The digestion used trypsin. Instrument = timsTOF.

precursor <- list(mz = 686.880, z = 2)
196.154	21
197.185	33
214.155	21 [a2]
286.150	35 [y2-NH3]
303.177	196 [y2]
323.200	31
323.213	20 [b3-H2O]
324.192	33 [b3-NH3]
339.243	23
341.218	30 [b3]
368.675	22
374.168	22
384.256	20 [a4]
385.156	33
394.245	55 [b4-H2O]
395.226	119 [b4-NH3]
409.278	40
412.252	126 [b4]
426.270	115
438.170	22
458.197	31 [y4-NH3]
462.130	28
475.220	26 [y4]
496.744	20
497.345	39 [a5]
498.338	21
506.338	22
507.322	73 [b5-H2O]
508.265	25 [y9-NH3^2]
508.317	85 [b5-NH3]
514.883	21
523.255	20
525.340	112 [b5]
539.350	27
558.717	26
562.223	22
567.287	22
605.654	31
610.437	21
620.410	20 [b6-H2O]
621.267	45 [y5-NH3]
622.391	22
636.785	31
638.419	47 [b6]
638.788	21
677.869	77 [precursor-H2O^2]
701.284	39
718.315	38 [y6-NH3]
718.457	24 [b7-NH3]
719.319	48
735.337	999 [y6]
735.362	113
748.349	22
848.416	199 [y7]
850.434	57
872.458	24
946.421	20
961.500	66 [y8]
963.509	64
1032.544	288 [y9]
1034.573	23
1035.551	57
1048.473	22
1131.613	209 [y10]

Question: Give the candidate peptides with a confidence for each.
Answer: {"QLVALIPYGDQR": "very high"}

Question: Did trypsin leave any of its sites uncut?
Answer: It has none.

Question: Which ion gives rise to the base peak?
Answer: Identity of m/z 735.337: y6 - the last 6 residues (PYGDQR), charge 1+.

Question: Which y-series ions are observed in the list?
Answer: y2, y4, y6, y7, y8, y9 and y10.